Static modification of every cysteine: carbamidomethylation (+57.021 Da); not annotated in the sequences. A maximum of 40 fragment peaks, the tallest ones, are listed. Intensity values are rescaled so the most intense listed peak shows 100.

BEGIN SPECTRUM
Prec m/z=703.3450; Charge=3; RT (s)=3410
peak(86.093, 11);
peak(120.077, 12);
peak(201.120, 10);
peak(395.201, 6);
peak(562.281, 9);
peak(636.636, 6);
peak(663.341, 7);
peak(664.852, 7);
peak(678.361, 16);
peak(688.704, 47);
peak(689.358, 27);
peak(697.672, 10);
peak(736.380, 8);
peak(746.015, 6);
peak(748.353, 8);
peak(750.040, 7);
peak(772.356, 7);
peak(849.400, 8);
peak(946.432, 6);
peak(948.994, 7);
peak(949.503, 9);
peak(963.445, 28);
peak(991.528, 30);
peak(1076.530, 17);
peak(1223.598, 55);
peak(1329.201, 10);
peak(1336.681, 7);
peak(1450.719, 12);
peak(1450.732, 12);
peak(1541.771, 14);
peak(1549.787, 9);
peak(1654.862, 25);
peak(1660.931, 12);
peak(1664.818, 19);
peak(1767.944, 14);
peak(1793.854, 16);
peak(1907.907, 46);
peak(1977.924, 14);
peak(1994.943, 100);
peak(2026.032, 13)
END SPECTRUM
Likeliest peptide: ISNEDVNIFINTADKDGDK
Assignment confidence: secure, 99%
Other possibilities: none found
Monoisotopic mass: 2107.0069 Da
Error: +3.0 ppm
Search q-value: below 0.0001
From protein: S-adenosylmethionine synthetase (CPM_0006, A0A1N5RYP3)
Taxon: Cuniculiplasma divulgatum
Measured neutral mass: 2107.013 Da
Peak identities:
562.281  y5
748.353  y7
849.400  y8
963.445  y9
1076.530  y10
1223.598  y11
1336.681  y12
1450.719  y13
1549.787  y14
1664.818  y15
1793.854  y16
1907.907  y17
1994.943  y18
772.356  b7
1977.924  y18-NH3
697.672  prec-NH3^3

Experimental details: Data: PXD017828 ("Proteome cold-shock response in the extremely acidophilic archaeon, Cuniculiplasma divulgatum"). The analysed material came from Cuniculiplasma divulgatum. The sample: strain: S5 (JCM 30642T); material: cells; medium: modified DSMZ medium 88. Protease for the digest: trypsin.